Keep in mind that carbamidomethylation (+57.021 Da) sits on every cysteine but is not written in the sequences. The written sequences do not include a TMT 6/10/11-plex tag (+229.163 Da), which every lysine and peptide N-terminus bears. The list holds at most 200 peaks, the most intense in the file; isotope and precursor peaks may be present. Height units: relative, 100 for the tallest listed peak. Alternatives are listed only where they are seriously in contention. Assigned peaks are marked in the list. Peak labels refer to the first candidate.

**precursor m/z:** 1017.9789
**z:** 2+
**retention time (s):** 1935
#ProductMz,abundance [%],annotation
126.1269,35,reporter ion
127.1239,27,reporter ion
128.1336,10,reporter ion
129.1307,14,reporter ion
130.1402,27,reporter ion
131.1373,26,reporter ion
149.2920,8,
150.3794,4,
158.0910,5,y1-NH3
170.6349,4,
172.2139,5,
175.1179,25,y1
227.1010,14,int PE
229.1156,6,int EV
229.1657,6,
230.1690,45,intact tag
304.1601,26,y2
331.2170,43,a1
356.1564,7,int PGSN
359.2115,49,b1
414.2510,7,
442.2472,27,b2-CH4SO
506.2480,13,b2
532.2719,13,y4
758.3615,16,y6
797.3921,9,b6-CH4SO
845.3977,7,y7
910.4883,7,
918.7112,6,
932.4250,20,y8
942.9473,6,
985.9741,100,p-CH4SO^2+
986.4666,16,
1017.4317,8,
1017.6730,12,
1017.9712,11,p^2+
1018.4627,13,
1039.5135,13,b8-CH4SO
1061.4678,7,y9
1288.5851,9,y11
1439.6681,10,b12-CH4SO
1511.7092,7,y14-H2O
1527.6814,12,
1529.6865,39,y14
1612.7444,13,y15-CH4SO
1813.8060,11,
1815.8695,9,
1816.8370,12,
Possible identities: {"EM(ox)PGSNIESSPEVEER": 0.99}
Matched intensity: 82%; Bond coverage: 10 of 15; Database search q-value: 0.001; Protein match: Serine/arginine repetitive matrix protein 2 (Srrm2, Q8BTI8); Residues: 1221-1236; Organism: Mus musculus

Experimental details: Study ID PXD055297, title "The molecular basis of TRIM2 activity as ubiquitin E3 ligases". The study covers Homo sapiens and Mus musculus. The study identifies ubiquitination substrates of the E3 ligase TRIM2 with ubiquitin-specific proximity labelling and TMT proteomics in transfected HEK293-T cells, maps TMEM106B ubiquitination sites and interactors, and profiles the full proteome of wild type versus TRIM2/TRIM3 double knockout mouse stem cell-derived neurons. Conditions of this sample: method: TMT isobaric labelling, high pH reversed-phase fractionation, nanoLC-MS/MS DDA; fraction: fraction 3. Enzyme: trypsin. Which fragmentation method? HCD.